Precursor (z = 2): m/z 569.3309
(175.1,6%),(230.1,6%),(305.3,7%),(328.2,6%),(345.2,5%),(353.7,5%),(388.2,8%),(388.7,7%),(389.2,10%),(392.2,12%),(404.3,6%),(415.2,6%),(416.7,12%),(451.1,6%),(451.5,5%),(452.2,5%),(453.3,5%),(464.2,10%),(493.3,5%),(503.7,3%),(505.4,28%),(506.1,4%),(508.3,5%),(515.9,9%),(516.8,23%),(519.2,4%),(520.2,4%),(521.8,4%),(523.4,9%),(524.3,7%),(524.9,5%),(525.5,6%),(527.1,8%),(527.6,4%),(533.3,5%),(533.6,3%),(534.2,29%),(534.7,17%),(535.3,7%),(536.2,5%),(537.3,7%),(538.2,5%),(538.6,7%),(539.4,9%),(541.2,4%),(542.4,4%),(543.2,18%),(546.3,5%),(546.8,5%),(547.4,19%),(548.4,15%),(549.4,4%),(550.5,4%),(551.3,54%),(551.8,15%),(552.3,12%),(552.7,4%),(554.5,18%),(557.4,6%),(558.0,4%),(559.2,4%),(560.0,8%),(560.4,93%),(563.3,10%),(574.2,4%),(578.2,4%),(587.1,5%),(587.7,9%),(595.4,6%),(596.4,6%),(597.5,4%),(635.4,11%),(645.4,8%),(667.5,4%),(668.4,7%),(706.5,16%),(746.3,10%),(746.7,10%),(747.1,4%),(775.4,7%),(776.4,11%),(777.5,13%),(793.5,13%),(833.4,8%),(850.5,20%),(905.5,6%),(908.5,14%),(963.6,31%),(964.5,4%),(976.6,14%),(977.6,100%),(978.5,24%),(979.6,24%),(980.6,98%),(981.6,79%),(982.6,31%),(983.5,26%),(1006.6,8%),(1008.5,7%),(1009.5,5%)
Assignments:
m/z 175.1: y1 +R
m/z 345.2: y3 +GL
m/z 645.4: y7
m/z 746.7: y8 +T
m/z 392.2: b1 +[TMTpro]-S
m/z 493.3: b2 +T
m/z 635.4: b4 +AA
m/z 706.5: b5 +A
m/z 793.5: b6 +S
m/z 850.5: b7 +G
m/z 963.6: b8 +L
m/z 415.2: y4-NH3
m/z 557.4: y6-NH3
m/z 546.3: b3-H2O
m/z 775.4: b6-H2O
m/z 560.4: precursor-H2O(2+)
m/z 964.5: b8+i
Plausible peptides:
1. [TMTpro]-STAAASGLR - almost certain, 99%
Formula: C41[13C]7H85N13[15N]2O16
Matched intensity: 20%
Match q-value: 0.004
Neutral mass: 1136.647 Da
Peptide ends: one end was not made by the enzyme

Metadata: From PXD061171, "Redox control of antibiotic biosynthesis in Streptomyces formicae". The sample originates from Streptomyces formicae. Experimental condition: material: whole-cell biomass; medium: SFM agar; time: 5 days growth. Proteins were subjected to digestion with trypsin. Run on Orbitrap Eclipse, fragmented with CID. Fragment m/z values are accurate only to about 0.5.